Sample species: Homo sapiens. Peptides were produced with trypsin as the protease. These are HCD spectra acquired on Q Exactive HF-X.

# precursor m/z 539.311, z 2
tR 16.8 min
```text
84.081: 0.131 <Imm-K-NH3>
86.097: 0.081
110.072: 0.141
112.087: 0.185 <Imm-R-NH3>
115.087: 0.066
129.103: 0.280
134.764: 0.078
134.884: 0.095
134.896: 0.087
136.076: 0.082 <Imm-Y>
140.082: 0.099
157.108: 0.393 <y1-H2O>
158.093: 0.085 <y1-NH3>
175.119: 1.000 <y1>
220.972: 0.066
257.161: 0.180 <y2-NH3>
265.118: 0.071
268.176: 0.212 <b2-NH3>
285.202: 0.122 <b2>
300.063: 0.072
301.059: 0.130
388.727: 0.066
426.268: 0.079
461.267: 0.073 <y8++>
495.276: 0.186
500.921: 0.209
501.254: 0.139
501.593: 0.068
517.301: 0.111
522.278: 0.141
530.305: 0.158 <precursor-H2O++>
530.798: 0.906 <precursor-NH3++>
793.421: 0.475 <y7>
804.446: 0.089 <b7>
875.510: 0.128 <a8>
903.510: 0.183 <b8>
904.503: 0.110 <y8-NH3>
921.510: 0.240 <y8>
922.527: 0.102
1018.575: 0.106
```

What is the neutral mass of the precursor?
1076.607 Da = 2 × (m/z − 1.00728).

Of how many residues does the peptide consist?
It has 9 residues.

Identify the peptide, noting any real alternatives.
RKPATSYVR
Chance of being right: 98%

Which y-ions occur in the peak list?
y1, y7 and y8.